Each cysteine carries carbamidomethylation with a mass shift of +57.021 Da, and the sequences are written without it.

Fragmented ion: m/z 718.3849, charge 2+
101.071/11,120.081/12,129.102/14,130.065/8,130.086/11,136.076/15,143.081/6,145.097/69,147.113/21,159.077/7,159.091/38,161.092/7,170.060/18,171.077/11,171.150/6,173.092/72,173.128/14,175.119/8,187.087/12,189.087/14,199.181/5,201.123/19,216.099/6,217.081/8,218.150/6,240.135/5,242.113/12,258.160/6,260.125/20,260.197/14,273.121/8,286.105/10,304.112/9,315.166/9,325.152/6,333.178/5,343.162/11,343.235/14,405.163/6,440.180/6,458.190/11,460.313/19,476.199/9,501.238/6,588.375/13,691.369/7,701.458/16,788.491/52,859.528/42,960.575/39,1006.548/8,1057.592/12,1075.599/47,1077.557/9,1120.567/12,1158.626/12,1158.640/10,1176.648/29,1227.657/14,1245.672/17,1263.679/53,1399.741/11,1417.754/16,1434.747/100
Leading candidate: TASTDTASLQSLLK
Chance of being right: 0.99
Modified residues: none; Molecular formula: C60H106N16O24; Intensity explained: 65%; Measured neutral mass: 1434.755 Da
Fragment assignments: 101.071 (immonium Q); 129.102 (y_1-H2O+); 130.086 (y_1-NH3+); 145.097 (a_2+); 147.113 (y_1+); 159.077 (int. AS); 161.092 (int. ST-CO); 171.077 (int. ST-H2O); 173.092 (b_2+); 173.128 (int. SL-CO); 189.087 (int. ST); 201.123 (int. SL); 216.099 (int. QS); 217.081 (int. TD); 242.113 (b_3-H2O+); 260.125 (b_3+); 260.197 (y_2+); 286.105 (int. STD-H2O); 304.112 (int. STD); 343.162 (b_4-H2O+); 405.163 (int. STDT); 458.190 (b_5-H2O+); 460.313 (y_4+); 476.199 (b_5+); 588.375 (y_5+); 701.458 (y_6+); 788.491 (y_7+); 859.528 (y_8+); 960.575 (y_9+); 1057.592 (y_10-H2O+); 1075.599 (y_10+); 1158.640 (y_11-H2O+); 1176.648 (y_11+); 1245.672 (y_12-H2O+); 1263.679 (y_12+)

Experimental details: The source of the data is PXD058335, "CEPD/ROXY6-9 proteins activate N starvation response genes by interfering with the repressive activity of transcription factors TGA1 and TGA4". Origin (species): Arabidopsis thaliana. Peptides were produced with trypsin as the protease. Analysis was carried out on Q Exactive HF. Note that fragments of known charge are reported as if singly charged.